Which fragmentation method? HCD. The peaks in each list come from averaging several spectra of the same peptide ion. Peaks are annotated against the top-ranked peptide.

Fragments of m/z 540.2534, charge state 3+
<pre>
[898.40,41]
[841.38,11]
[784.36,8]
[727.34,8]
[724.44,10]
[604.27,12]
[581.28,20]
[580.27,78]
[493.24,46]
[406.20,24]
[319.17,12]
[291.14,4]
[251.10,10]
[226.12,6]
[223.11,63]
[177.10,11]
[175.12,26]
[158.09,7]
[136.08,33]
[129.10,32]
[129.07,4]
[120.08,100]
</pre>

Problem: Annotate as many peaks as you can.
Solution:
175.12 → y1+
319.17 → y3+
406.20 → y4+
493.24 → y5+
580.27 → y6+
727.34 → y7+
784.36 → y8+
841.38 → y9+
898.40 → y10+
251.10 → b2+
158.09 → y1-NH3+
604.27 → b7-H2O+
223.11 → a2+
120.08 → immonium F
136.08 → immonium Y
581.28 → y6+ isotope

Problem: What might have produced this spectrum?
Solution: SYGSGLGVGGGFSSSSGR (0.99)

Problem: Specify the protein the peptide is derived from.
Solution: Keratin, type II cytoskeletal 6A (KRT6A, P02538), residues 516 to 533; number of other genes with the same peptide: 1.

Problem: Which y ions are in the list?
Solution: y1, y3, y4, y5, y6, y7, y8, y9 and y10.

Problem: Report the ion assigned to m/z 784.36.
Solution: The ion observed at m/z 784.36 is y8+. It represents the last 8 residues (GFSSSSGR), charge 1+.

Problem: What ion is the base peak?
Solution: At m/z 120.08: immonium F, corresponding to the immonium ion of phenylalanine.